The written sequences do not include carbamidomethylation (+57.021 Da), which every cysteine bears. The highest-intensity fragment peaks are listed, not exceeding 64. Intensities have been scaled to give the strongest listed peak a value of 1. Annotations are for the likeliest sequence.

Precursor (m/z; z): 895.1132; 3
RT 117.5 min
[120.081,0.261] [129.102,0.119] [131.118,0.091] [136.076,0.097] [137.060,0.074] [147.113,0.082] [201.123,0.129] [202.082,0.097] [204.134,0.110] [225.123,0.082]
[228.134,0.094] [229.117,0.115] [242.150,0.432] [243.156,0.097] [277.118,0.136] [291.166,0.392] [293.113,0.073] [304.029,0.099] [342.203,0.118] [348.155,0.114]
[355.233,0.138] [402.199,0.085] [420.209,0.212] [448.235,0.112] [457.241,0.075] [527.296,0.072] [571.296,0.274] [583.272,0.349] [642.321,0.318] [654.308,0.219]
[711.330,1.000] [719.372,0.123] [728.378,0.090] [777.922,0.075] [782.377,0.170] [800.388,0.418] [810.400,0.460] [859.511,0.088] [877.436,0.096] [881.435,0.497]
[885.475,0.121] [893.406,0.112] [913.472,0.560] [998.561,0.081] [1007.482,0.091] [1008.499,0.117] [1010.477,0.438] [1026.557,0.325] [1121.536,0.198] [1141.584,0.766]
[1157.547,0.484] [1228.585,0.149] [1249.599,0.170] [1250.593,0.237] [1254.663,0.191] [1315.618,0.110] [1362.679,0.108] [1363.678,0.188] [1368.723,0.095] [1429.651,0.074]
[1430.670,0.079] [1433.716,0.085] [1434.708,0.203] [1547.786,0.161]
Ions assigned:
| m/z | ion |
|---|---|
| 147.113 | y_1 |
| 204.134 | y_2 |
| 291.166 | y_3 |
| 420.209 | y_4 |
| 583.272 | y_5 |
| 654.308 | y_6 |
| 711.330 | y_7 |
| 810.400 | y_8 |
| 881.435 | y_9 |
| 1010.477 | y_10 |
| 1157.547 | y_11 |
| 1228.585 | y_12 |
| 1315.618 | y_13 |
| 1429.651 | y_14 |
| 527.296 | b_5 |
| 642.321 | b_6 |
| 800.388 | b_8 |
| 913.472 | b_9 |
| 457.241 | b_9²⁺ |
| 1026.557 | b_10 |
| 1141.584 | b_11 |
| 571.296 | b_11²⁺ |
| 1254.663 | b_12 |
| 1368.723 | b_13 |
| 728.378 | b_14²⁺ |
| 129.102 | y_1-H2O |
| 402.199 | y_4-H2O |
| 782.377 | b_8-H2O |
| 448.235 | b_9-H2O²⁺ |
| 719.372 | b_14-H2O²⁺ |
| 885.475 | a_9 |
| 998.561 | a_10 |
| 201.123 | internal LD-CO |
| 202.082 | internal NS |
| 228.134 | internal LN |
| 229.117 | internal LD |
| 277.118 | internal FE |
| 293.113 | internal YE |
| 342.203 | internal ILD |
| 348.155 | internal AFE |
| 120.081 | F immonium |
| 136.076 | Y immonium |
Candidate peptides:
1) AGRLEDGTILDLNSAFEAVGAYESGK: 0.99
Mods: none; Formula: C116H183N31O42; Calculated monoisotopic mass: 2682.3137 Da; Protein: Dihydroxy-acid dehydratase (ilvD, A0AAI8QGD6); Protein positions: 147-172; Neutral mass: 2682.318 Da

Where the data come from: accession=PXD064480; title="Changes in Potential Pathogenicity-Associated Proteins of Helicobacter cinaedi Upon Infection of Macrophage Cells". Sample source (organism): Helicobacter cinaedi CCUG 18818 = ATCC BAA-847. Conditions of this sample: strain: ATCC BAA-847. Protein cleavage by trypsin. For these measurements the instrument was Q Exactive HF.